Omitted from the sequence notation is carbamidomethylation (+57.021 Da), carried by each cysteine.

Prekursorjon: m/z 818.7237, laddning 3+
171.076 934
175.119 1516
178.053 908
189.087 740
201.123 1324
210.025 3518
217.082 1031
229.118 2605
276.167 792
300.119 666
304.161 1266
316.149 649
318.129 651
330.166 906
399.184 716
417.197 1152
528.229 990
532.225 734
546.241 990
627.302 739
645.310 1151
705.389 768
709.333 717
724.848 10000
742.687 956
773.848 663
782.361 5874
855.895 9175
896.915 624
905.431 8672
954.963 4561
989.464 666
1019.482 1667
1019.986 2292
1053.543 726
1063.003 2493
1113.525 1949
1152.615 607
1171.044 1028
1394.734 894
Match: LDTSEVVFN[+0.9840]SKEQGSWGREER [almost certain, 98%]
Modifications: deamidation on N9 | Error: +1.4 ppm | Share of listed intensity explained: 87% | Protein: Galectin-7 (LGALS7, P47929) | Position in protein: 55-75 | Protein's organism: Homo sapiens | Neutral mass: 2453.149 Da
Annotation: y12²⁺ at 724.848; y14²⁺ at 855.895; y15²⁺ at 905.431; y13²⁺ at 782.361; y16²⁺ at 954.963; b2 at 229.118; y18²⁺ at 1063.003; y17²⁺ isotope at 1019.986; y19²⁺ at 1113.525; y17²⁺ at 1019.482; y1 at 175.119; a2 at 201.123; y2 at 304.161; b4 at 417.197; b6 at 645.310; internal DT at 217.082; y20²⁺ at 1171.044; b5-H2O at 528.229; b5 at 546.241; y19³⁺ at 742.687; internal TS-H2O at 171.076; b3 at 330.166; internal TS at 189.087; b6-H2O at 627.302; b4-H2O at 399.184; internal TSE-H2O at 300.119; y13-NH3²⁺ at 773.848; internal TSE at 318.129; internal SEV at 316.149; y15-NH3²⁺ at 896.915

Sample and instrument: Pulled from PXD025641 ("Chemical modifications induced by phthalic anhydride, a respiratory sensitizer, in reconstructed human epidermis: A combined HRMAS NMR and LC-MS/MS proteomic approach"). Sample organism: Homo sapiens. Experimental condition: material: reconstructed human epidermis. Proteins were proteolysed with trypsin. Measurements were performed with Q Exactive HF as the instrument.